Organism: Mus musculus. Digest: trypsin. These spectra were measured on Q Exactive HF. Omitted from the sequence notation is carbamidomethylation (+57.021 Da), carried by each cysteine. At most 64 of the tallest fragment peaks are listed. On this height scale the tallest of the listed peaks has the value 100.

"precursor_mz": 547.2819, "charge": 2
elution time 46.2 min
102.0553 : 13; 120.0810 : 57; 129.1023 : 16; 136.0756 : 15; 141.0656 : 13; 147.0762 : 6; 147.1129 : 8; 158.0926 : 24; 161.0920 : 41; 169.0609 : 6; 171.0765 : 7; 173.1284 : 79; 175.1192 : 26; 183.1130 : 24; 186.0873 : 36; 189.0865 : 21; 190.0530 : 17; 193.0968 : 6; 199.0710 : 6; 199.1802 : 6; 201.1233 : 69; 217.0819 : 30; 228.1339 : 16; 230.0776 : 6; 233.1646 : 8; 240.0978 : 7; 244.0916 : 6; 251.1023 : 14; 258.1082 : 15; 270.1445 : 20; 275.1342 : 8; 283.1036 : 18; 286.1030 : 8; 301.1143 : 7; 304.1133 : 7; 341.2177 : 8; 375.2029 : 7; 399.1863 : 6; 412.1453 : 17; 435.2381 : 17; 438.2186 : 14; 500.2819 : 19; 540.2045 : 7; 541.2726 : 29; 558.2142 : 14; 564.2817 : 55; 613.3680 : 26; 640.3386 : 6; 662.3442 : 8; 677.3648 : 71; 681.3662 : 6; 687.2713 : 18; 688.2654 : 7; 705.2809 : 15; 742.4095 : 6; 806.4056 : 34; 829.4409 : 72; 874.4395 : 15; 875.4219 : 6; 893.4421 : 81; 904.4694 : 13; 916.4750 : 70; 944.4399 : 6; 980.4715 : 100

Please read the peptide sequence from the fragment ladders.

Precursor m/z 547.2819 at 2+ works out to 1092.549 Da neutral mass.

For the y series, read from the C-terminus and start from water plus a proton (19.018):
y1 175.1192: +156.1014 = R
y3 435.2381: +260.1189 = a mass that would fit L/I + M(+15.99), or P + Y
y4 564.2817: +129.0436 = E
y5 677.3648: +113.0831 = L/I
y6 806.4056: +129.0408 = E
y7 893.4421: +87.0365 = S
y8 980.4715: +87.0294 = S
How far from the last y ion to MH+? 113.09 = L/I

Partial sequence: LSSELE<260.1189>R. L stands for leucine or isoleucine, which have the same mass.

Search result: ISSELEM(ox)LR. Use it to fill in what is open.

260.1189 = M(ox)L (calculated 260.119)
Total: 1092.549 Da calculated, 1092.549 Da from the precursor.

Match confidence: 0.99
Explained peaks:
- y1, 175.1192
- y3, 435.2381
- y4, 564.2817
- y5, 677.3648
- y6, 806.4056
- y7, 893.4421
- y8, 980.4715
- b2, 201.1233
- y1-NH3, 158.0926
- y4-CH4SO, 500.2819
- y5-CH4SO, 613.3680
- y6-CH4SO, 742.4095
- y7-CH4SO, 829.4409
- y7-H2O, 875.4219
- y7-H2O²⁺, 438.2186
- y8-CH4SO, 916.4750
- b2-H2O, 183.1130
- b3-H2O, 270.1445
- b4-H2O, 399.1863
- a2, 173.1284
- int(SE-CO), 189.0865
- int(SE-H2O), 199.0710
- int(SE), 217.0819
- int(SSE-H2O), 286.1030
- int(SSE), 304.1133
- imm(E), 102.0553